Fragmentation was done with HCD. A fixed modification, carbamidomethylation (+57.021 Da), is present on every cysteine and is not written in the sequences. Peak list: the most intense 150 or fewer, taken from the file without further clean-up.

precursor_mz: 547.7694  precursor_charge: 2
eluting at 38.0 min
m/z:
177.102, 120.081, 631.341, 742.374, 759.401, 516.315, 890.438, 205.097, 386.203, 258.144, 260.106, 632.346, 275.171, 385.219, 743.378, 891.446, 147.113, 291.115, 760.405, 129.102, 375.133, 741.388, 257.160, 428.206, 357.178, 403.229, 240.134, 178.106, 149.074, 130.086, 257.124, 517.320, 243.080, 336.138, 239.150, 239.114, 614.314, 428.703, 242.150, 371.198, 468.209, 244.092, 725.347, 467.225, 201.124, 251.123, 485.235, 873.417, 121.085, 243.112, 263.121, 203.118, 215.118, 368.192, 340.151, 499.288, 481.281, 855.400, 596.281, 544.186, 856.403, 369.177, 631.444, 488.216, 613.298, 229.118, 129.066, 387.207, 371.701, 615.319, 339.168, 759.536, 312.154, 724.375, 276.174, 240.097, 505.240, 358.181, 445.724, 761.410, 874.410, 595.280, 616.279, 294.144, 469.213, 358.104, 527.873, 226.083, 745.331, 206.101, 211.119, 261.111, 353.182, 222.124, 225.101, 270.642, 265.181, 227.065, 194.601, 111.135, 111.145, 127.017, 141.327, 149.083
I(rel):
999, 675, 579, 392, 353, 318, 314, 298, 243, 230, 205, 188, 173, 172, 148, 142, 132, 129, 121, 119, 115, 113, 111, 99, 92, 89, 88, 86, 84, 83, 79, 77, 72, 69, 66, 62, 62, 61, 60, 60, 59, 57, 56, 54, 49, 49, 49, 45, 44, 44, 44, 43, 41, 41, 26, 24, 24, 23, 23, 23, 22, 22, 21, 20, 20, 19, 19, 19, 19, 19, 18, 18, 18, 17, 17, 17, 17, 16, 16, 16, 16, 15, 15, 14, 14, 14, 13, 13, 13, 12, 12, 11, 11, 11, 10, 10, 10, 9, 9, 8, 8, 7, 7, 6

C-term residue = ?
That is lysine (K).

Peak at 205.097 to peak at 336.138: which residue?
The distance between the peaks is 131.041, which fits the residue mass of methionine (M), 131.040.

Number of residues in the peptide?
Number of residues: 9.

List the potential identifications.
GFMQDLQQK (prob. 0.99)

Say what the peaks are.
* 147.11 = y1
* 275.17 = y2
* 403.23 = y3
* 516.32 = y4
* 631.34 = y5
* 759.40 = y6
* 890.44 = y7
* 445.72 = y7^2+
* 205.10 = b2
* 336.14 = b3
* 129.10 = y1-H2O
* 130.09 = y1-NH3
* 257.16 = y2-H2O
* 258.14 = y2-NH3
* 385.22 = y3-H2O
* 386.20 = y3-NH3
* 499.29 = y4-NH3
* 614.31 = y5-NH3
* 741.39 = y6-H2O
* 742.37 = y6-NH3
* 371.20 = y6-H2O^2+
* 873.42 = y7-NH3
* 177.10 = a2
* 201.12 = internal DL-CO
* 229.12 = internal DL
* 242.15 = internal LQ
* 244.09 = internal QD
* 257.12 = internal QQ
* 260.11 = internal MQ
* 357.18 = internal QDL
* 375.13 = internal MQD
* 485.24 = internal QDLQ
* 488.22 = internal MQDL
* 120.08 = F immonium
* 121.09 = F immonium M+1
* 178.11 = a2 M+1
* 206.10 = b2 M+1
* 261.11 = internal MQ M+1
* 276.17 = y2 M+1
* 358.18 = internal QDL M+1
* 371.70 = y6-H2O^2+ M+1
* 387.21 = y3-NH3 M+1
* 517.32 = y4 M+1
* 615.32 = y5-NH3 M+1
* 632.35 = y5 M+1
* 743.38 = y6-NH3 M+1
* 760.41 = y6 M+1
* 761.41 = y6 M+2
* 891.45 = y7 M+1

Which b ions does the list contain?
b2 and b3.

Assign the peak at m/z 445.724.
The ion y7^2+ gives the peak at m/z 445.724; it corresponds to the last 7 residues (MQDLQQK), charge 2+.